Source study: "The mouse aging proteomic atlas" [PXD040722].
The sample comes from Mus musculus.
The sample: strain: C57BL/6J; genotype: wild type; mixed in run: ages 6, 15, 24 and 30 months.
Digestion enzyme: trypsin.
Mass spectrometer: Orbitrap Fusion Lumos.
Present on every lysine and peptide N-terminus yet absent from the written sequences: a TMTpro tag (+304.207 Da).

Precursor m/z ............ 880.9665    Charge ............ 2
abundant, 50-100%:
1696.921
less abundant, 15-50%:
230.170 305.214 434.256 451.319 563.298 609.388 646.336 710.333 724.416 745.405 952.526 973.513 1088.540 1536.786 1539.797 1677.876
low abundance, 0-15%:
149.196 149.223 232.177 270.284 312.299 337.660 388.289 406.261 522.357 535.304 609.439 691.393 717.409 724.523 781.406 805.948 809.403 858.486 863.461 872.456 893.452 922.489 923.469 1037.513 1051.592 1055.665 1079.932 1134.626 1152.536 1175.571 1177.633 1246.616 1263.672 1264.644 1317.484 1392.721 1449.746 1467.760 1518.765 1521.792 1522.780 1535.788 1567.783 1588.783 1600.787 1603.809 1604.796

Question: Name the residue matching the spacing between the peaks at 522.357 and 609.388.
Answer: The residue mass of serine (S) is 87.032, which matches the gap of 87.031.

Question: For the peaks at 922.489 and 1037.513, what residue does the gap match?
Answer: Delta = 115.024; match: aspartate (D) (residue mass 115.027).

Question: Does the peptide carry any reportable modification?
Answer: Affirmative: oxidation on M3.

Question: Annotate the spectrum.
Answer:
- y1, 451.319
- y2, 522.357
- y3, 609.388
- y4, 724.416
- y6, 952.526
- y7, 1051.592
- b1, 434.256
- b2, 563.298
- b3, 710.333
- b4, 809.403
- b5, 922.489
- b6, 1037.513
- b7, 1152.536
- y8-CH4SO, 1134.626
- y9-CH4SO, 1263.672
- b3-CH4SO, 646.336
- b4-CH4SO, 745.405
- b5-CH4SO, 858.486
- b6-CH4SO, 973.513
- b7-CH4SO, 1088.540
- b8-CH4SO, 1175.571
- b9-CH4SO, 1246.616
- a1, 406.261
- a2, 535.304
- a4, 781.406
- precursor-NH3 2+, 872.456
- cleaved tag, 305.214

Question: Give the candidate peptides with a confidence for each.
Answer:
1. EEM[Oxidation]VLDDSAK [high, 99%]

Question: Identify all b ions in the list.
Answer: b1, b2, b3, b4, b5, b6 and b7.

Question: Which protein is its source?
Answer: Sarcoplasmic/endoplasmic reticulum calcium ATPase 1 (Atp2a1, Q8R429), residues 574 to 583.